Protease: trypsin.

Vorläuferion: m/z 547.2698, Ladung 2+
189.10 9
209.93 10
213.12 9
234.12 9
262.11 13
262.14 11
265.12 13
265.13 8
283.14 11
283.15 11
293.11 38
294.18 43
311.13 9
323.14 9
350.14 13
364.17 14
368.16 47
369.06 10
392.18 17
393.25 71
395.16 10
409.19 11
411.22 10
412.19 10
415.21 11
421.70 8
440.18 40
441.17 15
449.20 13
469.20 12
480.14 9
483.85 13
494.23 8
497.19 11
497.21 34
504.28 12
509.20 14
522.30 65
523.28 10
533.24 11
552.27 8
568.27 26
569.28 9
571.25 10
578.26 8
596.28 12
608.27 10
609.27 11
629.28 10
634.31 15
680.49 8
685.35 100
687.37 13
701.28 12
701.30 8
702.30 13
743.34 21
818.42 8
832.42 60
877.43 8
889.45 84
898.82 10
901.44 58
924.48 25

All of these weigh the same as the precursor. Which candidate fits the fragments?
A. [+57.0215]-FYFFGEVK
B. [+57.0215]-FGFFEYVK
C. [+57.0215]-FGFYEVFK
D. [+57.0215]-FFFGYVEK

Best fit: C
How many b and y ions match? 2 for A, 5 for B, 9 for C and 1 for D.

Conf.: fairly high
Assigned peaks: 294.18: y2, 393.25: y3, 522.30: y4, 685.35: y5, 832.42: y6, 889.45: y7, 262.11: b2, 409.19: b3, 701.30: b5, 504.28: y4-H2O, 234.12: a2, 392.18: internal YEV, 440.18: internal FYE